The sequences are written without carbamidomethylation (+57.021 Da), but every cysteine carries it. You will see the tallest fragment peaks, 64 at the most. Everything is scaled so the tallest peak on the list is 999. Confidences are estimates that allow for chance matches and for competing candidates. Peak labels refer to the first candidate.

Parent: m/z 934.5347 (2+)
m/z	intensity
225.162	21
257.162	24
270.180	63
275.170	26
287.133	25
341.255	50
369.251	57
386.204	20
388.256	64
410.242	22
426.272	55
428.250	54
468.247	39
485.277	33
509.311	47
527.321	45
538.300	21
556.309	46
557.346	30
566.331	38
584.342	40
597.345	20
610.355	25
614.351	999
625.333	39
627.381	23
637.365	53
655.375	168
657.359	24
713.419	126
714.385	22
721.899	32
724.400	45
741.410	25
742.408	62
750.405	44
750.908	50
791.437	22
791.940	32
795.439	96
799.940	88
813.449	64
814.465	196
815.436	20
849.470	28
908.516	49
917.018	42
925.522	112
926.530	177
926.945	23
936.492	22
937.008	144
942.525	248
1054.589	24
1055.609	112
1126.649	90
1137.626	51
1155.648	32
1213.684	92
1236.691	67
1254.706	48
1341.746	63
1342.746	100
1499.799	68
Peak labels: y8 942.525, y7 814.465, b11 926.530, b8 655.375, parent-H2O²⁺ 925.522, y9 1055.609, y13+i 1342.746, b10-H2O 795.439, y11 1213.684, y10 1126.649, y16²⁺ 799.940, y15 1499.799, b10 813.449, y13 1341.746, b3 270.180, b9 742.408, b4 369.251, b5 426.272, b8-H2O 637.365, a4 341.255, y15²⁺+i 750.908, b11-H2O 908.516, b6-H2O 509.311, b6 527.321, b9-H2O 724.400, y15²⁺ 750.405, b7 584.342, b7-H2O 566.331, y4-H2O 485.277, y14²⁺ 721.899, y16-NH3²⁺+i 791.940, y17²⁺ 849.470, y2 275.170, y15-H2O²⁺ 741.410, GTGA internal 287.133, y2-H2O 257.162, b12 1054.589, a8 627.381, y16-NH3²⁺ 791.437
First choice: VAVVGTGASAIQVVP(ox)EVQK
ID confidence: 70%
Observed mass: 1867.055 Da

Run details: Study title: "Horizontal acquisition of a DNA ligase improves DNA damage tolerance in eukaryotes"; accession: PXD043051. The sample comes from Adineta vaga. Experimental condition: material: whole animal soluble protein extract. Enzyme: trypsin. The mass spectrometer used for acquisition was timsTOF Pro.